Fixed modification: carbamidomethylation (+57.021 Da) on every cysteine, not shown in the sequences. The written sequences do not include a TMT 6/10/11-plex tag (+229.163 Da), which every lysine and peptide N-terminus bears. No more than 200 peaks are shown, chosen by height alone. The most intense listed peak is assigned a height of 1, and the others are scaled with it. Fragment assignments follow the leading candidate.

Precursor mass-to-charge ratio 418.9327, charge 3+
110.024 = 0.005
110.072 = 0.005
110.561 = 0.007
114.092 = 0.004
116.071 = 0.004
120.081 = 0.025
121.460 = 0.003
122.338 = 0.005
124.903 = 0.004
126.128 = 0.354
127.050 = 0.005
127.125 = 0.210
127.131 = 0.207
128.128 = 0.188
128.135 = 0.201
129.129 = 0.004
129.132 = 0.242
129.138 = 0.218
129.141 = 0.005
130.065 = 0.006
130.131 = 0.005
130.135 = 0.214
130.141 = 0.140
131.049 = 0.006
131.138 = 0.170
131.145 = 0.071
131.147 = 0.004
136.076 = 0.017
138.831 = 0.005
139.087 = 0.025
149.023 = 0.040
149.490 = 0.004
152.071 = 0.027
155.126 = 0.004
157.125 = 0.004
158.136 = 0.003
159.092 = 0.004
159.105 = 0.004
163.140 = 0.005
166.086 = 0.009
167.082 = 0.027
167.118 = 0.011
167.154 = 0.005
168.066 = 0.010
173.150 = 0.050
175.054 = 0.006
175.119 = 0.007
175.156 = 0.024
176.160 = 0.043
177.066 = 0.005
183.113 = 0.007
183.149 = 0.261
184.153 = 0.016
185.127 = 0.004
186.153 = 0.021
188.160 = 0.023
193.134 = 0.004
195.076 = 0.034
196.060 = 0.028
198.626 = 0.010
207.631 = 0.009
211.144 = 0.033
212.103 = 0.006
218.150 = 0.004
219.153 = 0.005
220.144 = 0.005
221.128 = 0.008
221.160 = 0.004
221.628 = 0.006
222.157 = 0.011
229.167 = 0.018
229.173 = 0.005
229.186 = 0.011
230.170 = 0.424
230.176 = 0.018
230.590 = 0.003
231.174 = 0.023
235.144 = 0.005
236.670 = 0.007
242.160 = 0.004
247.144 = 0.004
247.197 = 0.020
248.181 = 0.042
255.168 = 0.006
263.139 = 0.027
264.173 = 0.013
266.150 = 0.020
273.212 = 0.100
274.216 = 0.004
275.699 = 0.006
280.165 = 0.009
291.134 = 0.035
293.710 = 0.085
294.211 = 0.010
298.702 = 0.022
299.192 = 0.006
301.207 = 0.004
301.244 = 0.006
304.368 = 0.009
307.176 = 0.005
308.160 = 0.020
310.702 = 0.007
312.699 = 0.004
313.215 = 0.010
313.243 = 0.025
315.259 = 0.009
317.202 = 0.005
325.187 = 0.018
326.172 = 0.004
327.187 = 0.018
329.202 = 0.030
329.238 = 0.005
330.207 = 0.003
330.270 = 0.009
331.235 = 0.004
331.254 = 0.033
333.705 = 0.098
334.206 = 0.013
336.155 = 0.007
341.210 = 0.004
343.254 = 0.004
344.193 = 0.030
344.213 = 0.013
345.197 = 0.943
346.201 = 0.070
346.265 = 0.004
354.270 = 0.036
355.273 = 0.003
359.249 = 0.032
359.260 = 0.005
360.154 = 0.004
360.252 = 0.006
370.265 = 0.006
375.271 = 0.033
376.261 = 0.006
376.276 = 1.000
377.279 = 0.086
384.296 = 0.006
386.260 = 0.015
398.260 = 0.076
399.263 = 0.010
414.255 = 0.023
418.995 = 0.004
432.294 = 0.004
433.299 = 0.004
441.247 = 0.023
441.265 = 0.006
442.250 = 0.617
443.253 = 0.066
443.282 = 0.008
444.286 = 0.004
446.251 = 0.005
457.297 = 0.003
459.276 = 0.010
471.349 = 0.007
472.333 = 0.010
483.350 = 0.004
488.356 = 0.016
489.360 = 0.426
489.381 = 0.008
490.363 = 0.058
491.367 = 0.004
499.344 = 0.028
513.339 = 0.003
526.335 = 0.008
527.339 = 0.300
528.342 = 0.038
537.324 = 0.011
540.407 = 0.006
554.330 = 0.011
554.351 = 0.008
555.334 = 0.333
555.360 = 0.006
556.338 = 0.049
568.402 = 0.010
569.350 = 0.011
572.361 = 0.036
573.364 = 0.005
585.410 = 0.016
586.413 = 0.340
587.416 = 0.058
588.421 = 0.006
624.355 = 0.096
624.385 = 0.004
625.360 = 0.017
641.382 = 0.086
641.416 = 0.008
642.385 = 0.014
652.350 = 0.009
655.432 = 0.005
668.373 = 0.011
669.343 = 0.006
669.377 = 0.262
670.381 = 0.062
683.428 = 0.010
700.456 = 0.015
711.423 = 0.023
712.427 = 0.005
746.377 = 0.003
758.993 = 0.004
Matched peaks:
* 376.28 = y1
* 489.36 = y2
* 586.41 = y3
* 293.71 = y3 2+
* 700.46 = y4
* 345.20 = b1
* 442.25 = b2
* 555.33 = b3
* 669.38 = b4
* 359.25 = y1-NH3
* 471.35 = y2-H2O
* 472.33 = y2-NH3
* 236.67 = y2-NH3 2+
* 568.40 = y3-H2O
* 683.43 = y4-NH3
* 537.32 = b3-H2O
* 652.35 = b4-NH3
* 317.20 = a1
* 414.26 = a2
* 527.34 = a3
* 641.38 = a4
* 183.15 = int(PL-CO)
* 211.14 = int(PL)
* 212.10 = int(NP)
* 325.19 = int(PLN)
* 230.17 = tag ion
* 126.13 = tag reporter
* 127.13 = tag reporter
* 127.13 = tag reporter
* 128.13 = tag reporter
* 128.14 = tag reporter
* 129.13 = tag reporter
* 129.13 = tag reporter
* 129.14 = tag reporter
* 129.14 = tag reporter
* 130.13 = tag reporter
* 130.14 = tag reporter
* 130.14 = tag reporter
* 131.14 = tag reporter
* 131.15 = tag reporter
* 131.15 = tag reporter
* 184.15 = int(PL-CO) M+1
* 231.17 = tag ion M+1
* 294.21 = y3 2+ M+1
* 346.20 = b1 M+1
* 360.25 = y1-NH3 M+1
* 377.28 = y1 M+1
* 443.25 = b2 M+1
* 490.36 = y2 M+1
* 491.37 = y2 M+2
* 528.34 = a3 M+1
* 556.34 = b3 M+1
* 587.42 = y3 M+1
* 588.42 = y3 M+2
* 642.39 = a4 M+1
* 670.38 = b4 M+1
Peptide candidates:
1. DPLNPIK [near certain]
Elemental formula: C52[13C]8H101N11[15N]2O15
Theoretical neutral mass: 1253.7749 Da
Explained intensity: 80%
Bond coverage: 6 of 6
Taxon: Homo sapiens

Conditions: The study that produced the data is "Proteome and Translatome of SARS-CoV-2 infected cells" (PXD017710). Organism: Homo sapiens. Sample conditions: run type: fraction series; material: cells; fraction: 5. Protease for the digest: trypsin. The fragmentation method was HCD, and the measurements were made on Q Exactive HF.